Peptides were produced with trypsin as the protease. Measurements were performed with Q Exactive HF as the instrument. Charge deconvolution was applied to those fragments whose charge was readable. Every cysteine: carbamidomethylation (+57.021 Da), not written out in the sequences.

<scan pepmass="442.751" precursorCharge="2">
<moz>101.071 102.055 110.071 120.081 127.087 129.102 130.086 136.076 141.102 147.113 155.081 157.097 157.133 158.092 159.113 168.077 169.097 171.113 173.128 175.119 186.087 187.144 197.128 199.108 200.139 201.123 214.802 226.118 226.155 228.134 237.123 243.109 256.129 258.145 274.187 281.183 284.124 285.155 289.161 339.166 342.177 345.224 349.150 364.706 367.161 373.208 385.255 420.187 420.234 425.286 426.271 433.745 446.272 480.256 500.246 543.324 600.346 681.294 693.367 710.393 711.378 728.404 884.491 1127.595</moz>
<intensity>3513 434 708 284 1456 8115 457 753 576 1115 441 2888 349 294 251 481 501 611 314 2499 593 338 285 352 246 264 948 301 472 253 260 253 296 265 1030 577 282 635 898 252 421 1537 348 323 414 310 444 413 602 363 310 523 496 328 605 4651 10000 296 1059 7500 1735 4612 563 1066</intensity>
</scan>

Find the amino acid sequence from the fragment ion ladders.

Precursor m/z = 442.751, charge = 2+, neutral mass = 883.487 Da.

We read the y series from the C-terminus, starting from water plus a proton (19.018):
y1 175.119: +156.101 = R
y2 274.187: +99.068 = V
y3 345.224: +71.037 = A
y4 446.272: +101.048 = T
y5 543.324: +97.052 = P
y6 600.346: +57.022 = G
y7 728.404: +128.058 = Q
The whole peptide (MH+) lies 156.09 above the last y ion, matching maybe R, or G + V; order not shown

b-ion series, N-terminus onward, starting at 1.007 (a proton):
b 157.097: +156.090 = maybe R, or G + V; order not shown
b 285.155: +128.058 = Q
b 342.177: +57.022 = G

From these steps alone: [156.090]QGPTAVR.

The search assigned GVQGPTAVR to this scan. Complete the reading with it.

156.090 = GV (calculated 156.090)
Calculated mass 883.488 Da; observed 883.487 Da.

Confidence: 99%
Peaks accounted for: 101.071 -> immonium Q, 127.087 -> int(GP-CO), 129.102 -> a2, 155.081 -> int(GP), 157.097 -> b2, 158.092 -> y1-NH3, 171.113 -> int(AV), 175.119 -> y1, 186.087 -> int(QG), 199.108 -> int(PT), 200.139 -> int(VQ-CO), 228.134 -> int(VQ), 256.129 -> int(GPT), 274.187 -> y2, 285.155 -> b3, 342.177 -> b4, 345.224 -> y3, 364.706 -> y7^2, 433.745 -> precursor-H2O^2, 446.272 -> y4, 543.324 -> y5, 600.346 -> y6, 711.378 -> y7-NH3, 728.404 -> y7, 884.491 -> precursor